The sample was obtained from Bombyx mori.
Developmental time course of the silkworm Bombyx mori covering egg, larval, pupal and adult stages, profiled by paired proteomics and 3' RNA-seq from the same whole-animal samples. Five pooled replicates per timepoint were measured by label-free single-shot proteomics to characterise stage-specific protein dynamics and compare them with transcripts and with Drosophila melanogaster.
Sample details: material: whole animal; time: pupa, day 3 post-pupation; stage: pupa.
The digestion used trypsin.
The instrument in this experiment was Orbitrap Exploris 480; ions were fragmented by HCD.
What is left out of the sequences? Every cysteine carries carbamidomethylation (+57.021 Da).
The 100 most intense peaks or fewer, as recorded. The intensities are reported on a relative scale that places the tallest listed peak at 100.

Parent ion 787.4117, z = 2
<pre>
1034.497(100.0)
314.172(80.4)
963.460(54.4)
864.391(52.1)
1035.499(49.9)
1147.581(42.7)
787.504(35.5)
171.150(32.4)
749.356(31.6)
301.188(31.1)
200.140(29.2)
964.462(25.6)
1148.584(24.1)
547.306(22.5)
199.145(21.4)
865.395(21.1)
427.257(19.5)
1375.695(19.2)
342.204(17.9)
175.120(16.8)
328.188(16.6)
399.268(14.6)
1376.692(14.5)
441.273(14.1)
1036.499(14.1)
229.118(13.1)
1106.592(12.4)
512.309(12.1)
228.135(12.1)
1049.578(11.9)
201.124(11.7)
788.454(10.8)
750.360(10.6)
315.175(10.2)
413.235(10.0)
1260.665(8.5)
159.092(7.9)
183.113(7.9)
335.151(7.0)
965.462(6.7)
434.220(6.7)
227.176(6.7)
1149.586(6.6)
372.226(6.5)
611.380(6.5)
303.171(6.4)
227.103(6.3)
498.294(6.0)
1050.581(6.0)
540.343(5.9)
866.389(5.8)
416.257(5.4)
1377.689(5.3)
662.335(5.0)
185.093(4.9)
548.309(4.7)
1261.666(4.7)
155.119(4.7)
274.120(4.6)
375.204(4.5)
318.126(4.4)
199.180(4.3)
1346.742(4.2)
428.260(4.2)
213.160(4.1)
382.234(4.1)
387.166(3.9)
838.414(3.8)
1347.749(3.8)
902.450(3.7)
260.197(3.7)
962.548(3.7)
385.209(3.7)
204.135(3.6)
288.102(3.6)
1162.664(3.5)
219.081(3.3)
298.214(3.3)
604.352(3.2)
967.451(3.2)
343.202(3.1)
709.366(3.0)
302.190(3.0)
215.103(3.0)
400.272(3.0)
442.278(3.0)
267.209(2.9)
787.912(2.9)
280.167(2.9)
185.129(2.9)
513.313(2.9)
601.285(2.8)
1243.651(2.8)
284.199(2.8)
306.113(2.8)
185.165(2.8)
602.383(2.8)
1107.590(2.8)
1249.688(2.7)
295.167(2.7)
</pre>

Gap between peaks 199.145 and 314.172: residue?
Between the peaks lies a gap of 115.027, matching aspartate (D), for which the residue mass is 115.027.

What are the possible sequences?
#1 VVDLLAVDSDIVCR (prob. 90%)

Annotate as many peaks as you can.
1034.497 is y9 | 314.172 is b3 | 963.460 is y8 | 864.391 is y7 | 1035.499 is y9 isotope | 1147.581 is y10 | 171.150 is a2 | 749.356 is y6 | 964.462 is y8 isotope | 1148.584 is y10 isotope | 547.306 is y4 | 199.145 is b2 | 865.395 is y7 isotope | 427.257 is b4 | 1375.695 is y12 | 342.204 is internal-DLL | 175.120 is y1 | 328.188 is internal-VDL | 1376.692 is y12 isotope | 441.273 is internal-VDLL | 1036.499 is y9 2nd isotope | 229.118 is internal-DL | 201.124 is internal-DL-CO | 750.360 is y6 isotope | 315.175 is b3 isotope | 1260.665 is y11 | 335.151 is y2 | 965.462 is y8 2nd isotope | 434.220 is y3 | 227.176 is internal-LL | 1149.586 is y10 2nd isotope | 611.380 is b6 | 540.343 is b5 | 1377.689 is y12 2nd isotope | 662.335 is y5 | 548.309 is y4 isotope | 1261.666 is y11 isotope | 318.126 is y2-NH3 | 199.180 is internal-LL-CO | 428.260 is b4 isotope | 213.160 is internal-IV | 298.214 is internal-LLA | 215.103 is internal-VD | 442.278 is internal-VDLL isotope | 185.129 is internal-LA | 284.199 is internal-LAV | 185.165 is internal-IV-CO
Probably co-isolated: LNPSISNVFATAALR (2+), giving 228.135 is b2 | 962.548 is y9 | 1049.578 is y10 | 1162.664 is y11 | 1249.688 is y12 | 1346.742 is y13